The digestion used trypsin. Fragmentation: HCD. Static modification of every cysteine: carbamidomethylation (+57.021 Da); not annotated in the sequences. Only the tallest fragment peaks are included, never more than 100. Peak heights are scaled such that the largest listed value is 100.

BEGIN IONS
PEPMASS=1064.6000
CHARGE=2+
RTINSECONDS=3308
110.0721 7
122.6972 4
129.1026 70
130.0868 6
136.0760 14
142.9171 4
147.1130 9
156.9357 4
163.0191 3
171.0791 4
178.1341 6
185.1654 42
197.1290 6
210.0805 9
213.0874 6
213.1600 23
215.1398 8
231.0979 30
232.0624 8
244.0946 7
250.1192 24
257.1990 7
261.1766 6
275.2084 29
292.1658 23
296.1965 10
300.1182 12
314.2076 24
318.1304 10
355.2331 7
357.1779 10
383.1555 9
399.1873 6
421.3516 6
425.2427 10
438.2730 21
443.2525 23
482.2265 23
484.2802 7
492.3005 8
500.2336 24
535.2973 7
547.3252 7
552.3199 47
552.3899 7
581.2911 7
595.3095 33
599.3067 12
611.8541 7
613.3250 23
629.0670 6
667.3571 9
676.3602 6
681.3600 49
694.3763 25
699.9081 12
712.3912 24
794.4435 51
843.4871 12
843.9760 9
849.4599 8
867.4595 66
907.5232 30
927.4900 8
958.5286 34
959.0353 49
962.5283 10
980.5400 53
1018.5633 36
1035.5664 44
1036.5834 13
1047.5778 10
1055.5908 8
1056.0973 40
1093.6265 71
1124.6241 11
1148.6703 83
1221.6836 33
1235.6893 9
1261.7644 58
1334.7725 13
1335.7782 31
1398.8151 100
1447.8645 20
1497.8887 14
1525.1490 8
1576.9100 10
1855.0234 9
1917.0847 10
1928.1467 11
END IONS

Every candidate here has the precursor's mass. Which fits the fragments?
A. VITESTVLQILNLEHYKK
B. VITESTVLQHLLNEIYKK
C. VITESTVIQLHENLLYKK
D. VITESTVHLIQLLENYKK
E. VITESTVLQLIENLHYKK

The answer is D.

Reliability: strong, 90%
Ions assigned:
1398.8151 y11
1148.6703 y9
1093.6265 b10
129.1026 y1-H2O
867.4595 b8
1261.7644 y10
980.5400 b9
794.4435 y6
959.0353 y16++ isotope
681.3600 y5
552.3199 y4
185.1654 a2
1056.0973 p-NH3++
1018.5633 y8-NH3
958.5286 y16++
1221.6836 b11
231.0979 int(TE)
907.5232 y7
275.2084 y2
712.3912 b7-H2O
314.2076 b3
213.1600 b2
443.2525 b4
613.3250 b6-H2O
292.1658 int(YK)
438.2730 y3
1447.8645 b13
136.0760 immonium Y
1497.8887 y12
1334.7725 b12
843.4871 y14++
300.1182 int(TES-H2O)
699.9081 y11++
425.2427 b4-H2O
296.1965 b3-H2O
1576.9100 b14
318.1304 int(TES)
962.5283 b9-H2O
357.1779 int(LEN)
147.1130 y1
849.4599 b8-H2O
215.1398 int(IT)
1055.5908 p-H2O++
547.3252 b10++
257.1990 y2-H2O
355.2331 int(LIQ)
484.2802 int(QLLE)
535.2973 y4-NH3
244.0946 int(EN)
110.0721 immonium H
213.0874 int(TE-H2O)
197.1290 int(IT-H2O)
130.0868 y1-NH3